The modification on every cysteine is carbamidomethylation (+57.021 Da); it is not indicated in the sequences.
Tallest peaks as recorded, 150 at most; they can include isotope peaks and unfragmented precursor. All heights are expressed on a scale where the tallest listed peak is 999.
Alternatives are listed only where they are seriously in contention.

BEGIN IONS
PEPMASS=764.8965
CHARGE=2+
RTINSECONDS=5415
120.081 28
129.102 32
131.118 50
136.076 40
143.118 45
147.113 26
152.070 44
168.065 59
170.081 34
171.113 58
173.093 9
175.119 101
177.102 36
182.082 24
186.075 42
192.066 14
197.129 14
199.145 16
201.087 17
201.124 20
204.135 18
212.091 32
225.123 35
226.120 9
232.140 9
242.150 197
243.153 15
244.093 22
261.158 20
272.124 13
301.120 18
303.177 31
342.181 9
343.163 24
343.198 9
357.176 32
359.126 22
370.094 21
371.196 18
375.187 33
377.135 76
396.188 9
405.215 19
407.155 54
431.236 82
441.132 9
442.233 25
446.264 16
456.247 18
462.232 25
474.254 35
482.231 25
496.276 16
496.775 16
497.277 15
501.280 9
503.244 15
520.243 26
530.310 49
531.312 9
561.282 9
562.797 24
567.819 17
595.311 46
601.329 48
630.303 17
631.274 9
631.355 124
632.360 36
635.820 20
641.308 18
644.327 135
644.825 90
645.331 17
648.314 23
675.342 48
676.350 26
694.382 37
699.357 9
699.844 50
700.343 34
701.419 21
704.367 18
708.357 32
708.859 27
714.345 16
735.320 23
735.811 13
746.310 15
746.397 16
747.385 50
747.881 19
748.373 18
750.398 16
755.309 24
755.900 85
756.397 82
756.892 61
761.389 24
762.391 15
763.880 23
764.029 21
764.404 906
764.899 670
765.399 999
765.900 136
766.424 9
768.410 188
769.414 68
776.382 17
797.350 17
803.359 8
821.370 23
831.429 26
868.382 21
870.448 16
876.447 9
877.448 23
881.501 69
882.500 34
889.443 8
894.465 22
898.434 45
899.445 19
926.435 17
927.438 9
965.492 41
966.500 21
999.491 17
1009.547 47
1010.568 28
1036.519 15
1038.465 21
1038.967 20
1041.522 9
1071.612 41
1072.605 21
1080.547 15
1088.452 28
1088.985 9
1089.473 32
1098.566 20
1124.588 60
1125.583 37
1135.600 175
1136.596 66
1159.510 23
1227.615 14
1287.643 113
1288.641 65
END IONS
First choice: LQYDQLHTVQQR (99%)
Mass error: -0.6 ppm
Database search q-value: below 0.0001
Precursor neutral mass: 1527.778 Da
Labelled peaks: 136.076 [Imm-Y], 175.119 [y1], 201.124 [int(TV)], 225.123 [b2-NH3], 242.150 [b2], 243.153 [b2 iso1], 244.093 [int(DQ)], 303.177 [y2], 357.176 [int(DQL)], 405.215 [b3], 407.155 [int(QYD)], 431.236 [y3], 496.276 [y8-H2O²⁺], 496.775 [y8-NH3²⁺], 497.277 [y8-NH3²⁺ iso1], 520.243 [b4], 530.310 [y4], 531.312 [y4 iso1], 562.797 [y9²⁺], 631.274 [b5-NH3], 631.355 [y5], 632.360 [y5 iso1], 635.820 [y10-NH3²⁺], 644.327 [y10²⁺], 644.825 [y10²⁺ iso1], 645.331 [y10²⁺ iso2], 699.357 [y11-H2O²⁺], 699.844 [y11-NH3²⁺], 700.343 [y11-NH3²⁺ iso1], 708.357 [y11²⁺], 708.859 [y11²⁺ iso1], 750.398 [y6-H2O], 755.900 [parent-H2O²⁺], 756.397 [parent-H2O²⁺ iso1], 756.892 [parent-H2O²⁺ iso2], 761.389 [b6], 762.391 [b6 iso1], 764.899 [parent²⁺], 765.399 [parent²⁺ iso1], 765.900 [parent²⁺ iso2], 768.410 [y6], 769.414 [y6 iso1], 870.448 [a7], 881.501 [y7], 882.500 [y7 iso1], 898.434 [b7], 899.445 [b7 iso1], 999.491 [b8], 1009.547 [y8], 1080.547 [b9-H2O], 1098.566 [b9], 1124.588 [y9], 1125.583 [y9 iso1], 1287.643 [y10], 1288.641 [y10 iso1]

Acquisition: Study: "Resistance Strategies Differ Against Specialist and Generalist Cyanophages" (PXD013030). Sample conditions: organism: Synechococcus; treatment: uninfected. The protease used was trypsin. The instrument in this experiment was Q Exactive; ions were fragmented by HCD.